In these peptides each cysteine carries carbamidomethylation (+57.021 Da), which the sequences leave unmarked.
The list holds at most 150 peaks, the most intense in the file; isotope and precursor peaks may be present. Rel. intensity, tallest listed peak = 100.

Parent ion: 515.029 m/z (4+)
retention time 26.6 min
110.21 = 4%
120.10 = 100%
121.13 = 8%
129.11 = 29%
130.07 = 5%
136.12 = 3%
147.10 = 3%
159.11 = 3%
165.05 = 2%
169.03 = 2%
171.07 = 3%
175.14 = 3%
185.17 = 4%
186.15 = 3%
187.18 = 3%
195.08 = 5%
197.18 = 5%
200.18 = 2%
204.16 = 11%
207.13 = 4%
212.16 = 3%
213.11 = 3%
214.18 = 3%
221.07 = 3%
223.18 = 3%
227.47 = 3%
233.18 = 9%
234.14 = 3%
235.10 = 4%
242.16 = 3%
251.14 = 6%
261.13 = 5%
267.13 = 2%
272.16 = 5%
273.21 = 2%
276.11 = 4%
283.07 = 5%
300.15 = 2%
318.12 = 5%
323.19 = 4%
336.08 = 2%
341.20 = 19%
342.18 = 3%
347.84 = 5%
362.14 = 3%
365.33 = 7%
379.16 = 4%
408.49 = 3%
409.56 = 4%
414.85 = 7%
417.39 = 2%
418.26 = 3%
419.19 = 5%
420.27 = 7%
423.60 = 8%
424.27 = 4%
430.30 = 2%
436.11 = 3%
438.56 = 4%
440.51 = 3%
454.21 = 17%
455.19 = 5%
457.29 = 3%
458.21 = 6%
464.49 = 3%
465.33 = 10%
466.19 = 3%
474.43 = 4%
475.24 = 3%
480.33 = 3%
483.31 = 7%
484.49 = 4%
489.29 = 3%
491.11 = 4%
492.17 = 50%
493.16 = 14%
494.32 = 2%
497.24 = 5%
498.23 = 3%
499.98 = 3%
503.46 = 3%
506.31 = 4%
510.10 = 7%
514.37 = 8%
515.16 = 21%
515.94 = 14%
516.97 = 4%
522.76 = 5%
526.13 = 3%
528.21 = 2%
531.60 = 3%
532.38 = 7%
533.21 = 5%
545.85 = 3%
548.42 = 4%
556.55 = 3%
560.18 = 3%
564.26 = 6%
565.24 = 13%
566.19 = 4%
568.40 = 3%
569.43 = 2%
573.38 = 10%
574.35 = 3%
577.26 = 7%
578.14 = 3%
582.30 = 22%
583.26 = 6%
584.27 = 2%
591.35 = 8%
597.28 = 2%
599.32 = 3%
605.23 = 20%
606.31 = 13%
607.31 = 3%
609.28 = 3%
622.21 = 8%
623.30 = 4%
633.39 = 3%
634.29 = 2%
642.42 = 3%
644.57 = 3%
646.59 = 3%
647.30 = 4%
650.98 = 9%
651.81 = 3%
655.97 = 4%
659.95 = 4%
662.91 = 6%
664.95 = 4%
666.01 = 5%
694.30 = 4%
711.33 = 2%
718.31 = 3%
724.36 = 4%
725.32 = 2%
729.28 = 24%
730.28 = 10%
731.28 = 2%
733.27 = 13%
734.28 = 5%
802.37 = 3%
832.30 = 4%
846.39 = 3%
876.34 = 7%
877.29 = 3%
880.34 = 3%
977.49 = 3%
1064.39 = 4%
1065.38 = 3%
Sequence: GRYDIKIFSTFFQLHGK
Certainty: 99%
Modified residues: none
Molecular formula: C98H145N25O24
Calculated monoisotopic mass: 2056.0894 Da
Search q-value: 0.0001
Protein: FACT complex subunit Ssrp1 (Ssrp, Q05344)
Position in protein: 212-228
Species: Drosophila melanogaster
Residues whose order the peaks leave open: G1-D4, F8-S9, T10-F11
Ions assigned:
  120.10 immonium F
  129.11 y1-18
  136.12 immonium Y
  147.10 y1
  204.16 y2
  341.20 y3
  454.21 y4
  455.19 y4 iso1
  492.17 b4
  493.16 b4 iso1
  565.24 y5-17
  566.19 y5-17 iso1
  582.30 y5
  583.26 y5 iso1
  605.23 b5
  729.28 y6
  730.28 y6 iso1
  733.27 b6
  734.28 b6 iso1
  846.39 b7
  977.49 y8

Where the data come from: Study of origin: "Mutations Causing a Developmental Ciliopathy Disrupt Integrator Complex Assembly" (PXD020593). Species listed for the study: Drosophila melanogaster and Homo sapiens. Experimental condition: strain: S2. Cleaved with trypsin. Instrument of acquisition: Orbitrap Fusion. The fragment scans are low resolution (about ±0.5 m/z).